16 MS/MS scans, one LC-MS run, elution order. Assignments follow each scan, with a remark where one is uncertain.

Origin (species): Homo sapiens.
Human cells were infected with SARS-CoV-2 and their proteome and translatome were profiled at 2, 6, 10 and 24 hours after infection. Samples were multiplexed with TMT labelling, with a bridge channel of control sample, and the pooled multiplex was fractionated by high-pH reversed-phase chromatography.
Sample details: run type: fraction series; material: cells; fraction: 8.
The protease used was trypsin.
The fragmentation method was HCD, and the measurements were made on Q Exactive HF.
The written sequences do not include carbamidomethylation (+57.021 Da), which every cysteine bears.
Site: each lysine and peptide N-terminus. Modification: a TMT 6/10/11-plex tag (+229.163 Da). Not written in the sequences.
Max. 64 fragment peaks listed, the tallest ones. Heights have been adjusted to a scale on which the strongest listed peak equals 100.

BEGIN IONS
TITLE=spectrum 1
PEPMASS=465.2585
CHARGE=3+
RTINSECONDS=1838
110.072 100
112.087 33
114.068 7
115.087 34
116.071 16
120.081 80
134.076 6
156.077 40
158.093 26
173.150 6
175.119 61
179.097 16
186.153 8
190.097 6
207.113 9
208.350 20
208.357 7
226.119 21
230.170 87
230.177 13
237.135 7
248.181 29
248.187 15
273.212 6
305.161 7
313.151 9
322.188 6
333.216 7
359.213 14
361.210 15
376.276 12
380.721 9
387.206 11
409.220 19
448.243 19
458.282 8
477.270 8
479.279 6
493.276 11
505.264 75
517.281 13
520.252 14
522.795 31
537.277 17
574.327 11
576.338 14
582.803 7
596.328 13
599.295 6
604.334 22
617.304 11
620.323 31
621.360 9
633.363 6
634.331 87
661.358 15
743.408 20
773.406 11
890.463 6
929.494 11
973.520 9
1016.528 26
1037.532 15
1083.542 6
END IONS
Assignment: MSGVRPQSFR
Reliability: 99%
Lower-ranked matches: n/a
Monoisotopic mass: 1392.7499 Da
Backbone bonds with an ion: 9 of 9
Precursor neutral mass: 1392.754 Da
Fragment annotation: 634.331 is y5, 230.170 is tag ion, 120.081 is Imm-F, 505.264 is b3, 175.119 is y1, 112.087 is Imm-R-NH3, 1016.528 is y9-NH3, 158.093 is y1-NH3, 604.334 is b4, 226.119 is internal-PQ, 743.408 is b5-NH3, 409.220 is y3, 448.243 is b2, 537.277 is y4, 361.210 is b1, 576.338 is a4, 520.252 is y4-NH3, 517.281 is y9(2+), 493.276 is b7(2+), 617.304 is y5-NH3, 387.206 is y6-NH3(2+), 929.494 is y8-NH3, 773.406 is y6-NH3, 380.721 is b5(2+), 313.151 is internal-PQS, 477.270 is a3, 333.216 is a1, 305.161 is y2-NH3, 322.188 is y2

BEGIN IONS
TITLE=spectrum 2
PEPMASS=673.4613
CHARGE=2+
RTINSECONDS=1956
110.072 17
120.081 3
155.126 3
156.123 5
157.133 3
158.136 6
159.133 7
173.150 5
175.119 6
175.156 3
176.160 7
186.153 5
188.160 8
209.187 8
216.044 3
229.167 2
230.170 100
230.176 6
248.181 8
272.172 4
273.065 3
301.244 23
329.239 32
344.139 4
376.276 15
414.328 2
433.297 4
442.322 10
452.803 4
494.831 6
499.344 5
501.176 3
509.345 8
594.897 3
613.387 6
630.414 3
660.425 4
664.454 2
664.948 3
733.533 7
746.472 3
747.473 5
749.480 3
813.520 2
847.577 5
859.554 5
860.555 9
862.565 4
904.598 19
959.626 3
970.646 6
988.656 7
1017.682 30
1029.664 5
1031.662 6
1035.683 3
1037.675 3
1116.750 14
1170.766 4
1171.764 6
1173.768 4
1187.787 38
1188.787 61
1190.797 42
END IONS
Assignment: VIGKGGK
Reliability: 85%
Lower-ranked matches: n/a
Monoisotopic mass: 1344.9062 Da
Backbone bonds with an ion: 5 of 6
Precursor neutral mass: 1344.908 Da
Fragment annotation: 230.170 is tag ion, 329.239 is b1, 1017.682 is y6, 301.244 is a1, 904.598 is y5, 376.276 is y1, 442.322 is b2, 509.345 is y6(2+), 970.646 is b6, 847.577 is y4, 499.344 is b3, 452.803 is y5(2+), 433.297 is y2, 664.948 is prec-NH3(2+), 414.328 is a2, 664.454 is prec-H2O(2+)

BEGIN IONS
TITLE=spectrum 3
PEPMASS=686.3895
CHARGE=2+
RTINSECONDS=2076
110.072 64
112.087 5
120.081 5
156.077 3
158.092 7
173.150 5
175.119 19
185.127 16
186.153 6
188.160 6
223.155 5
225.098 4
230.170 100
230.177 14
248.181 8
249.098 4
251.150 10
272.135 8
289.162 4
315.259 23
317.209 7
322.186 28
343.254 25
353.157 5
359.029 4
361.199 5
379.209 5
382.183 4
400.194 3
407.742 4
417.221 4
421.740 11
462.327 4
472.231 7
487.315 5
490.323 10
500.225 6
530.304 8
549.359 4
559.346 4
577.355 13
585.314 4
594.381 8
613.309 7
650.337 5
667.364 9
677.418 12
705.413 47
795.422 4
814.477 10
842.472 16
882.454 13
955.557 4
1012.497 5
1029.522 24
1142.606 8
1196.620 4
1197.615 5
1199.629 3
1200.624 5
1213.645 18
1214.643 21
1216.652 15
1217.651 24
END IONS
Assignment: IFSQHLQNR
Reliability: 99%
Lower-ranked matches: n/a
Monoisotopic mass: 1370.7622 Da
Backbone bonds with an ion: 8 of 8
Precursor neutral mass: 1370.764 Da
Fragment annotation: 230.170 is tag ion, 110.072 is Imm-H, 705.413 is b4, 343.254 is b1, 1029.522 is y8, 315.259 is a1, 175.119 is y1, 842.472 is b5, 577.355 is b3, 882.454 is y7, 677.418 is a4, 421.740 is b5(2+), 251.150 is internal-HL, 490.323 is b2, 814.477 is a5, 667.364 is y5, 530.304 is y4, 272.135 is y2-NH3, 158.092 is y1-NH3, 500.225 is internal-FSQH, 650.337 is y5-NH3, 379.209 is internal-QHL, 1012.497 is y8-NH3, 120.081 is Imm-F, 353.157 is internal-SQH, 112.087 is Imm-R-NH3, 223.155 is internal-HL-CO, 289.162 is y2, 955.557 is b6, 795.422 is y6, 417.221 is y3, 559.346 is b3-H2O, 462.327 is a2, 549.359 is a3, 400.194 is y3-NH3

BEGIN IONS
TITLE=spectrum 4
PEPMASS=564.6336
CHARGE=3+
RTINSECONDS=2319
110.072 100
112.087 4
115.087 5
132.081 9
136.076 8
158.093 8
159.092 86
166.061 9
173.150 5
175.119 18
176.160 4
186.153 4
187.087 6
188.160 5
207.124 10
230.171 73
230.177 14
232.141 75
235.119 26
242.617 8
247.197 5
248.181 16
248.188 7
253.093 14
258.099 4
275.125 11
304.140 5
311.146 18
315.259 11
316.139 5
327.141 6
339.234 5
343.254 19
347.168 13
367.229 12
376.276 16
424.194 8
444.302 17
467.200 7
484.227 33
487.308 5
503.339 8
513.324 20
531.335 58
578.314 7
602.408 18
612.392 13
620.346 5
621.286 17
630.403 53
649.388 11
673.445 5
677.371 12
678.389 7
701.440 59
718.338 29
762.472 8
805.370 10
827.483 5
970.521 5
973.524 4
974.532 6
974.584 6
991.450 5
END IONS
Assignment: ITSVAWSPHHDGR
Reliability: 99%
Lower-ranked matches: n/a
Monoisotopic mass: 1690.8742 Da
Backbone bonds with an ion: 12 of 12
Precursor neutral mass: 1690.879 Da
Fragment annotation: 110.072 is Imm-H, 159.092 is Imm-W, 232.141 is y2, 230.171 is tag ion, 701.440 is b5, 531.335 is b3, 630.403 is b4, 484.227 is y4, 718.338 is y6, 235.119 is internal-PH, 513.324 is b3-H2O, 343.254 is b1, 175.119 is y1, 311.146 is y5(2+), 602.408 is a4, 444.302 is b2, 621.286 is y5, 253.093 is internal-HD, 612.392 is b4-H2O, 347.168 is y3, 275.125 is internal-HH, 315.259 is a1, 805.370 is y7, 207.124 is internal-PH-CO, 242.617 is y4(2+), 158.093 is y1-NH3, 503.339 is a3, 467.200 is y4-NH3, 673.445 is a5, 991.450 is y8, 112.087 is Imm-R-NH3

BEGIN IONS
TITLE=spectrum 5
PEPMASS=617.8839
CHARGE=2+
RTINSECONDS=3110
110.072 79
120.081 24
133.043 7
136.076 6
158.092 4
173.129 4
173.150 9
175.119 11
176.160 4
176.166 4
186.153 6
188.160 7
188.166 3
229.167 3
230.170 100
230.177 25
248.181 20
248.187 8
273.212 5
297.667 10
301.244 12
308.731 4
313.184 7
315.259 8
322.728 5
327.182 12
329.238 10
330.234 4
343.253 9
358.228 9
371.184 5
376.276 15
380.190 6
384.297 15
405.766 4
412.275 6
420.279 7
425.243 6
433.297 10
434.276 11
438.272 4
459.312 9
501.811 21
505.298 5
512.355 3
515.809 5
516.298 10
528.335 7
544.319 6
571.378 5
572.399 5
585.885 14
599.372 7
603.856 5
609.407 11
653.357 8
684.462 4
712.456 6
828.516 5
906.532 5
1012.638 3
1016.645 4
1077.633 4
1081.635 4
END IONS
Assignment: VIQTMGK
Reliability: 55%
Lower-ranked matches: IANAIM[Oxidation]K, probability 25%
Different peptides fit this precursor.
Precursor neutral mass: 1233.753 Da
Fragment annotation for the leading candidate: 230.170 is tag ion, 376.276 is y1, 301.244 is a1, 329.238 is b1, 433.297 is y2, 906.532 is y6

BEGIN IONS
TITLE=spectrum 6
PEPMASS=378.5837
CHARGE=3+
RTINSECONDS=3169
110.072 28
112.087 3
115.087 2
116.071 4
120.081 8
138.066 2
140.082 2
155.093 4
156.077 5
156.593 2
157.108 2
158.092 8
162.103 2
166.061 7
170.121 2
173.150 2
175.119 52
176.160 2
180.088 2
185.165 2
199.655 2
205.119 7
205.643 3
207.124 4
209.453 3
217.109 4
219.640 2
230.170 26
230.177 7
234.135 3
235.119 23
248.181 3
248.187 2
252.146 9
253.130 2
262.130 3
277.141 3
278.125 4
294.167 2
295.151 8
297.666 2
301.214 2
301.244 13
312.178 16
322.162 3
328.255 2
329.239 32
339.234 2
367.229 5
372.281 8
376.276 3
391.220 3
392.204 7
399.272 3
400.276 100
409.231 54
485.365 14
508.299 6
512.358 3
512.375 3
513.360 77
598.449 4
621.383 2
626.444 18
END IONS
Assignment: VAILVPHR
Reliability: 99%
Lower-ranked matches: n/a
Monoisotopic mass: 1132.7284 Da
Backbone bonds with an ion: 7 of 7
Precursor neutral mass: 1132.729 Da
Fragment annotation: 400.276 is b2, 513.360 is b3, 409.231 is y3, 175.119 is y1, 329.239 is b1, 110.072 is Imm-H, 230.170 is tag ion, 235.119 is internal-PH, 626.444 is b4, 312.178 is y2, 485.365 is a3, 301.244 is a1, 372.281 is a2, 295.151 is y2-NH3, 158.092 is y1-NH3, 392.204 is y3-NH3, 205.119 is y3(2+), 508.299 is y4, 207.124 is internal-PH-CO, 598.449 is a4, 112.087 is Imm-R-NH3, 391.220 is y3-H2O, 157.108 is y1-H2O, 294.167 is y2-H2O, 621.383 is y5, 156.593 is y2(2+)

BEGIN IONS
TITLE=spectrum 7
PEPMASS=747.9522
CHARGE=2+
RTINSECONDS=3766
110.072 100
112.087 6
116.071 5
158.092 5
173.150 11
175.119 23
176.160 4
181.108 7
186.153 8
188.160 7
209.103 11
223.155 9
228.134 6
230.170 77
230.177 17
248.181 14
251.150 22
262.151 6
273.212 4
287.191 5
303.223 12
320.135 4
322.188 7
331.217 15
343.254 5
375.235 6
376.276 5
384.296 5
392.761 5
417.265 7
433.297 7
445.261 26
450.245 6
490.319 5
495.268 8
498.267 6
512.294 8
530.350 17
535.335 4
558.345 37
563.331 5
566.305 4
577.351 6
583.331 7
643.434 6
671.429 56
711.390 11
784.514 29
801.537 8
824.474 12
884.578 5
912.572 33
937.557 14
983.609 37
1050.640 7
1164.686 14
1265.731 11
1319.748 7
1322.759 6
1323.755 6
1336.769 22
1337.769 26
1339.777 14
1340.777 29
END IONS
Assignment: TNLLLQAHLSR
Reliability: 99%
Lower-ranked matches: n/a
Monoisotopic mass: 1493.8881 Da
Backbone bonds with an ion: 10 of 10
Precursor neutral mass: 1493.890 Da
Fragment annotation: 110.072 is Imm-H, 230.170 is tag ion, 671.429 is b4, 558.345 is b3, 983.609 is b7, 912.572 is b6, 784.514 is b5, 445.261 is b2, 175.119 is y1, 251.150 is internal-HL, 530.350 is a3, 331.217 is b1, 937.557 is y8, 1164.686 is y10, 824.474 is y7, 303.223 is a1, 209.103 is internal-AH, 711.390 is y6, 223.155 is internal-HL-CO, 512.294 is y4, 495.268 is y4-NH3, 322.188 is internal-AHL, 1050.640 is y9, 583.331 is y5, 181.108 is internal-AH-CO, 417.265 is a2, 375.235 is y3, 643.434 is a4, 262.151 is y2, 450.245 is internal-LQAH, 112.087 is Imm-R-NH3, 228.134 is internal-NL, 158.092 is y1-NH3, 884.578 is a6, 566.305 is y5-NH3

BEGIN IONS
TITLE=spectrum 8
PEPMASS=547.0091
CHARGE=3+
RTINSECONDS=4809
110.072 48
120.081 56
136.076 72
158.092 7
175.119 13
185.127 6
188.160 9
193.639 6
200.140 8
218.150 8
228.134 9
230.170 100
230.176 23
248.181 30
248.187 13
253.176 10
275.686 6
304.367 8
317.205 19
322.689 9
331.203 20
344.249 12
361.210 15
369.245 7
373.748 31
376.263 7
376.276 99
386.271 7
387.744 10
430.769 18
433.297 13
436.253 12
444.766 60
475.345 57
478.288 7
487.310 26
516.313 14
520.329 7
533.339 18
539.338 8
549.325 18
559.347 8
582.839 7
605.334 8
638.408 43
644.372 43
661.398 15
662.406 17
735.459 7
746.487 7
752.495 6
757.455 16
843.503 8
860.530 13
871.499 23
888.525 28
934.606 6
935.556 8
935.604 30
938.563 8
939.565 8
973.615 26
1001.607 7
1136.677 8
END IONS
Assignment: RFQINIYVK
Reliability: 99%
Lower-ranked matches: n/a
Monoisotopic mass: 1638.0023 Da
Backbone bonds with an ion: 8 of 8
Precursor neutral mass: 1638.005 Da
Fragment annotation: 230.170 is tag ion, 376.276 is y1, 136.076 is Imm-Y, 444.766 is b5(2+), 475.345 is y2, 120.081 is Imm-F, 638.408 is y3, 644.372 is b3-NH3, 888.525 is b5, 973.615 is a6, 871.499 is b5-NH3, 331.203 is b3(2+), 533.339 is b2, 757.455 is b4-NH3, 661.398 is b3, 516.313 is b2-NH3, 860.530 is a5, 436.253 is b5-NH3(2+), 387.744 is b4(2+), 228.134 is internal-IN, 322.689 is b3-NH3(2+), 200.140 is internal-IN-CO, 582.839 is b7(2+), 1001.607 is b6, 386.271 is b1, 193.639 is b1(2+)

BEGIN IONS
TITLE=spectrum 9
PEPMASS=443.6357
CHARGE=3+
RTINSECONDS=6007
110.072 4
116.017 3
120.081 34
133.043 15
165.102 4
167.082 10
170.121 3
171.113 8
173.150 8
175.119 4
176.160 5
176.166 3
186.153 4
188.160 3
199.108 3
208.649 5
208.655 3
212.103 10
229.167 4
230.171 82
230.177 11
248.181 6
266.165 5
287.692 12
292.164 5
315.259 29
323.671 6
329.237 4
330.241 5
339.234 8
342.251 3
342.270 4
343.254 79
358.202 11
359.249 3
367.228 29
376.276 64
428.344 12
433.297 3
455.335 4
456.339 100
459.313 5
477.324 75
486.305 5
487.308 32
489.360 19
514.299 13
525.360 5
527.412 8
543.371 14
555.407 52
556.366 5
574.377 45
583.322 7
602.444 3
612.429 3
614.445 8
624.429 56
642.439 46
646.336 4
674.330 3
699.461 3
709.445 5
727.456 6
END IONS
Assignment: LLVSLPTK
Reliability: 99%
Lower-ranked matches: n/a
Monoisotopic mass: 1327.8845 Da
Backbone bonds with an ion: 7 of 7
Precursor neutral mass: 1327.885 Da
Fragment annotation: 456.339 is b2, 230.171 is tag ion, 343.254 is b1, 477.324 is y2, 376.276 is y1, 624.429 is b4-H2O, 555.407 is b3, 642.439 is b4, 574.377 is y3, 315.259 is a1, 428.344 is a2, 287.692 is y3(2+), 527.412 is a3, 171.113 is internal-PT-CO, 614.445 is a4, 556.366 is y3-H2O, 459.313 is y2-H2O, 199.108 is internal-PT, 359.249 is y1-NH3

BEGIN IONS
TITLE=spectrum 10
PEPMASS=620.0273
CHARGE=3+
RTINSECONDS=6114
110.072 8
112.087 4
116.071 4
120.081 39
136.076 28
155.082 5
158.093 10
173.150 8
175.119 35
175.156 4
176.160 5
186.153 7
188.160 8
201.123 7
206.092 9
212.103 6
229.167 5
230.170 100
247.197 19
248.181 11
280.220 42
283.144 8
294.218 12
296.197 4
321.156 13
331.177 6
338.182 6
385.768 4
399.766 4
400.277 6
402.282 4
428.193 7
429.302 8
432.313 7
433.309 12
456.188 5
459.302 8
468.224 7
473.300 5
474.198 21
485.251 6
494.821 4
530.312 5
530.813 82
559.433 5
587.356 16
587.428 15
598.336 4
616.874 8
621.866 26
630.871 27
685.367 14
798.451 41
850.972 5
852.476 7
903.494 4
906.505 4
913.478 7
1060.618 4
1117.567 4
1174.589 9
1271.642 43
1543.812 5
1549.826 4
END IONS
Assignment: KPGGFDISLFYR
Reliability: 99%
Lower-ranked matches: n/a
Monoisotopic mass: 1857.0554 Da
Backbone bonds with an ion: 11 of 11
Precursor neutral mass: 1857.060 Da
Fragment annotation: 230.170 is tag ion, 530.813 is b6(2+), 1271.642 is y11, 798.451 is y6, 120.081 is Imm-F, 175.119 is y1, 136.076 is Imm-Y, 630.871 is b8(2+), 621.866 is b8-H2O(2+), 474.198 is internal-PGGFD, 587.356 is b7(2+), 587.428 is b1, 685.367 is y5, 321.156 is y2-NH3, 294.218 is b1(2+), 158.093 is y1-NH3, 1174.589 is y10, 468.224 is y3-NH3, 913.478 is y7, 201.123 is internal-IS, 212.103 is internal-PGG, 338.182 is y2, 485.251 is y3, 473.300 is b5(2+), 559.433 is a1, 155.082 is internal-PG, 112.087 is Imm-R-NH3, 598.336 is y4, 1060.618 is b6, 399.766 is b4(2+), 1117.567 is y9

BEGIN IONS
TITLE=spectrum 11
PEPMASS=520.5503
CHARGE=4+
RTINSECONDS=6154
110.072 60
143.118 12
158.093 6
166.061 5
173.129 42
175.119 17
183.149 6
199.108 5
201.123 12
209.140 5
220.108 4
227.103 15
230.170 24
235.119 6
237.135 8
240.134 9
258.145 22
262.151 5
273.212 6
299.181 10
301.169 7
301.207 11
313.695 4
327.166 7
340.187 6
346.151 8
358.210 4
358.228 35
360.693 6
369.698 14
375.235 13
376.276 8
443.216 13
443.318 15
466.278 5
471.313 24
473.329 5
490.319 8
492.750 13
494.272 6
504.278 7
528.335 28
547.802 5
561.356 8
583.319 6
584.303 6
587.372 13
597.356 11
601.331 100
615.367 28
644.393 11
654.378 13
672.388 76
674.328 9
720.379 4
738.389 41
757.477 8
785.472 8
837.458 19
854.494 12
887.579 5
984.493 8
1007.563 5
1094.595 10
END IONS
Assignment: AGLGSGLSLSGLVHPELSR
Reliability: 99%
Lower-ranked matches: n/a
Monoisotopic mass: 2078.1687 Da
Backbone bonds with an ion: 16 of 18
Precursor neutral mass: 2078.172 Da
Fragment annotation: 601.331 is y5, 672.388 is b6, 110.072 is Imm-H, 173.129 is internal-LS-CO, 738.389 is y6, 358.228 is b2, 528.335 is b4, 615.367 is b5, 230.170 is tag ion, 471.313 is b3, 258.145 is internal-LGS, 837.458 is y7, 175.119 is y1, 227.103 is internal-PE, 443.318 is a3, 369.698 is y6(2+), 654.378 is b6-H2O, 587.372 is a5, 375.235 is y3, 201.123 is internal-LS, 854.494 is b8-H2O, 301.207 is b1, 644.393 is a6, 597.356 is b5-H2O, 1094.595 is y10, 240.134 is internal-LGS-H2O, 757.477 is a7, 237.135 is internal-VH, 785.472 is b7, 504.278 is y4, 301.169 is y5(2+), 340.187 is internal-PEL, 158.093 is y1-NH3, 584.303 is y5-NH3, 273.212 is a1, 235.119 is internal-HP, 583.319 is y5-H2O, 360.693 is y6-H2O(2+), 209.140 is internal-VH-CO, 547.802 is y10(2+), 1007.563 is y9, 199.108 is internal-PE-CO, 262.151 is y2, 720.379 is y6-H2O, 358.210 is y3-NH3

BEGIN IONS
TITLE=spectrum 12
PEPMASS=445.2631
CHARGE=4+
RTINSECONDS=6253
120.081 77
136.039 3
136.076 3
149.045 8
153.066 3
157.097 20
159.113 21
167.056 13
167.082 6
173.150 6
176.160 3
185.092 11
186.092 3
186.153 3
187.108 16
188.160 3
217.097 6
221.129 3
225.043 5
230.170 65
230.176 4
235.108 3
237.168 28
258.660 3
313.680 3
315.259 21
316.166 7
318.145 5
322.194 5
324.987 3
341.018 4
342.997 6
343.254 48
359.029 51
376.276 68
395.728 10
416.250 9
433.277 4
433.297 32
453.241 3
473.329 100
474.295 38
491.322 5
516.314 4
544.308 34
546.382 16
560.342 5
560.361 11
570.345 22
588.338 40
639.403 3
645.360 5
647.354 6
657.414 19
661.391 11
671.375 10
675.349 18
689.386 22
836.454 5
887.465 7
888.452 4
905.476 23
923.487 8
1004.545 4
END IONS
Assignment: IMNTFSVVPSPK
Reliability: 99%
Lower-ranked matches: n/a
Monoisotopic mass: 1777.0214 Da
Backbone bonds with an ion: 10 of 11
Precursor neutral mass: 1777.023 Da
Fragment annotation: 473.329 is y2, 120.081 is Imm-F, 376.276 is y1, 230.170 is tag ion, 343.254 is b1, 588.338 is b3, 474.295 is b2, 237.168 is y2(2+), 905.476 is b6-H2O, 689.386 is b4, 159.113 is internal-SV-CO, 315.259 is a1, 157.097 is internal-PS-CO, 657.414 is y4, 187.108 is internal-SV, 185.092 is internal-PS, 560.361 is y3, 661.391 is a4, 671.375 is b4-H2O, 923.487 is b6, 217.097 is internal-FS-H2O, 167.082 is internal-PS-H2O, 836.454 is b5, 560.342 is a3, 1004.545 is b7-H2O, 235.108 is internal-FS, 639.403 is y4-H2O

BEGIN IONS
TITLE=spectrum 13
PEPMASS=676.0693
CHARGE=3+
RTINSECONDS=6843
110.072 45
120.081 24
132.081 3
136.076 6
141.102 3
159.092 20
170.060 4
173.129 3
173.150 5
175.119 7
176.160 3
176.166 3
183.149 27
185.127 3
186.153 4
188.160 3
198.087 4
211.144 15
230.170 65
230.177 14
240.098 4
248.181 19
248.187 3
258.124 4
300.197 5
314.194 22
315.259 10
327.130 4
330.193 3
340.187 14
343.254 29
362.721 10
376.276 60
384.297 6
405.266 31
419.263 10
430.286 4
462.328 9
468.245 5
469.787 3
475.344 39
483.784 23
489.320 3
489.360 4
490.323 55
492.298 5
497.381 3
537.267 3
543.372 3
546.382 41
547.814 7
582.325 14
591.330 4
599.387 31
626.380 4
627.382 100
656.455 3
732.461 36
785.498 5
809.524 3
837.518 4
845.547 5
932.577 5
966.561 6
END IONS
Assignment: LFHPLEQSIWAVK
Reliability: 99%
Lower-ranked matches: n/a
Monoisotopic mass: 2025.1817 Da
Backbone bonds with an ion: 12 of 12
Precursor neutral mass: 2025.186 Da
Fragment annotation: 627.382 is b3, 230.170 is tag ion, 376.276 is y1, 490.323 is b2, 110.072 is Imm-H, 546.382 is y3, 475.344 is y2, 732.461 is y4, 599.387 is a3, 343.254 is b1, 183.149 is internal-PL-CO, 120.081 is Imm-F, 483.784 is b6(2+), 314.194 is b3(2+), 159.092 is Imm-W, 211.144 is internal-PL, 582.325 is b8-H2O(2+), 340.187 is internal-PLE, 419.263 is b5(2+), 362.721 is b4(2+), 315.259 is a1, 462.328 is a2, 547.814 is b7(2+), 966.561 is b6, 845.547 is y5, 932.577 is y6, 468.245 is internal-PLEQ, 258.124 is internal-WA, 591.330 is b8(2+), 837.518 is b5, 809.524 is a5

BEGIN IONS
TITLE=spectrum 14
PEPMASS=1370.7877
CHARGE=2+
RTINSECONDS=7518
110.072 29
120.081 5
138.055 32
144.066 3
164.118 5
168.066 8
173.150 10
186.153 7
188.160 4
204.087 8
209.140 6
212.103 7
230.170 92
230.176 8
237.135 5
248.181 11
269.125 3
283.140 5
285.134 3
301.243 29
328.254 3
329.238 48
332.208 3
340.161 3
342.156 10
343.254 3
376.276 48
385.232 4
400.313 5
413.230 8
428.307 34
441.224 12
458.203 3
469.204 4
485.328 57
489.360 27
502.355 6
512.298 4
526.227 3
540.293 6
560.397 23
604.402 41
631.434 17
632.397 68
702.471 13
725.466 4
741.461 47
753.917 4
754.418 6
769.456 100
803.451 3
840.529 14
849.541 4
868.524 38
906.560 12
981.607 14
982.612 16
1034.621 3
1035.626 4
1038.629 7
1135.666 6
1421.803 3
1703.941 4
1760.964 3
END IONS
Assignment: VVGFHVLGPNAGEVTQGFAAALK
Reliability: 99%
Lower-ranked matches: n/a
Monoisotopic mass: 2739.5478 Da
Backbone bonds with an ion: 18 of 22
Precursor neutral mass: 2739.561 Da
Fragment annotation: 769.456 is b5, 230.170 is tag ion, 632.397 is b4, 485.328 is b3, 376.276 is y1, 329.238 is b1, 741.461 is a5, 604.402 is a4, 868.524 is b6, 428.307 is b2, 301.243 is a1, 110.072 is Imm-H, 489.360 is y2, 560.397 is y3, 631.434 is y4, 982.612 is b7 M+1, 840.529 is a6, 981.607 is b7, 702.471 is y5, 906.560 is y7, 441.224 is internal-VGFH, 342.156 is internal-GFH, 1038.629 is b8, 212.103 is internal-PN, 209.140 is internal-HV-CO, 754.418 is b13(2+) M+1, 237.135 is internal-HV, 283.140 is internal-PNA, 120.081 is Imm-F, 400.313 is a2, 849.541 is y6, 469.204 is internal-PNAGE, 753.917 is b13(2+), 1035.626 is y8 M+1, 269.125 is internal-GPN, 340.161 is internal-GPNA, 803.451 is b14(2+), 1034.621 is y8, 285.134 is internal-FH

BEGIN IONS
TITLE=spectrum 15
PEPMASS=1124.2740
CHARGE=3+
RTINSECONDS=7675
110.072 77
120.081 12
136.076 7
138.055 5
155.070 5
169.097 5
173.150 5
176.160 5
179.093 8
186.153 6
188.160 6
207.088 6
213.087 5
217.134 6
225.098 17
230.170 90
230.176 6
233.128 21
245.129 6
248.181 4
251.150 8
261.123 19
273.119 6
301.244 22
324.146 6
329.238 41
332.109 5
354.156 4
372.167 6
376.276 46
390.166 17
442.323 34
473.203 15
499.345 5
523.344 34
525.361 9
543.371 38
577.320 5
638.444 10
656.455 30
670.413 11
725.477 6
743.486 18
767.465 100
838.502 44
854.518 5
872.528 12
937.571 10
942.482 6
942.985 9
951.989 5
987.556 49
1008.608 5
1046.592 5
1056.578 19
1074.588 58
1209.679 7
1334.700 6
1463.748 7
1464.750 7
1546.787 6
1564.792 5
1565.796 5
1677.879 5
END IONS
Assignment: VLTLSEDSPYETLHSFISNAVAPFFK
Reliability: 99%
Lower-ranked matches: n/a
Monoisotopic mass: 3369.7902 Da
Backbone bonds with an ion: 20 of 25
Precursor neutral mass: 3369.800 Da
Fragment annotation: 767.465 is y4, 230.170 is tag ion, 110.072 is Imm-H, 1074.588 is b8, 987.556 is b7, 376.276 is y1, 838.502 is y5, 329.238 is b1, 543.371 is b3, 523.344 is y2, 442.323 is b2, 656.455 is b4, 301.244 is a1, 233.128 is internal-PY-CO, 1056.578 is b8-H2O, 261.123 is internal-PY, 743.486 is b5, 390.166 is internal-PYE, 225.098 is internal-HS, 120.081 is Imm-F, 872.528 is b6, 670.413 is y3, 937.571 is y6, 638.444 is b4-H2O, 525.361 is b3-H2O, 942.985 is b15-H2O(2+) M+1, 251.150 is internal-LH, 136.076 is Imm-Y, 1464.750 is b11 M+1, 1463.748 is b11, 1209.679 is y9, 273.119 is internal-SNA, 207.088 is internal-HS-H2O, 1334.700 is b10, 245.129 is internal-PF, 725.477 is b5-H2O, 217.134 is internal-PF-CO, 372.167 is internal-HSF, 942.482 is b15-H2O(2+), 1546.787 is b12-H2O, 1565.796 is b12 M+1, 332.109 is internal-SED, 1008.608 is y7, 854.518 is b6-H2O, 1677.879 is b13, 169.097 is internal-AP, 1046.592 is a8, 1564.792 is b12, 354.156 is internal-HSF-H2O

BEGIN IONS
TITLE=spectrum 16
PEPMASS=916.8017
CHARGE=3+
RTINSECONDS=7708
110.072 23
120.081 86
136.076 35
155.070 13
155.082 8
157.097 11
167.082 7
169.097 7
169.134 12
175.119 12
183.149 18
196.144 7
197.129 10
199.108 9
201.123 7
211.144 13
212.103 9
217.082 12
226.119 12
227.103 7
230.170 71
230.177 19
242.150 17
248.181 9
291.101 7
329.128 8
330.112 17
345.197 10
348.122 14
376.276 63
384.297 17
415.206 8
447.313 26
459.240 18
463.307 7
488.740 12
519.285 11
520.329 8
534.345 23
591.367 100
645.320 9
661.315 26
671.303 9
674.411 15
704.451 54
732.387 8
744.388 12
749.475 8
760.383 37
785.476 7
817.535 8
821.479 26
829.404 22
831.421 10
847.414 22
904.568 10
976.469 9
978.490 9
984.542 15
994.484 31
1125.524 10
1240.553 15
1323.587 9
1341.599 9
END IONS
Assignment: DNW[Oxidation]VSFMDTMLQMSILGSAK
Reliability: 90%
Lower-ranked matches: DNWVSFM[Oxidation]DTMLQMSILGSAK, probability 5%
Too few site-determining ions to place the modification firmly.
Monoisotopic mass: 2747.3738 Da
Backbone bonds with an ion: 16 of 19
Precursor neutral mass: 2747.383 Da
Fragment annotation for the leading candidate: 591.367 is y4, 120.081 is Imm-F, 230.170 is tag ion, 376.276 is y1, 704.451 is y5, 760.383 is b4, 994.484 is b6, 661.315 is b3, 447.313 is y2, 534.345 is y3, 829.404 is b5-H2O, 847.414 is b5, 459.240 is b2, 330.112 is internal-MDT-H2O, 242.150 is internal-LQ, 1240.553 is b8, 348.122 is internal-MDT, 217.082 is internal-DT, 904.568 is y7, 345.197 is b1, 1125.524 is b7, 1323.587 is b9-H2O, 976.469 is b6-H2O, 1341.599 is b9, 732.387 is a4, 817.535 is y6, 201.123 is internal-SI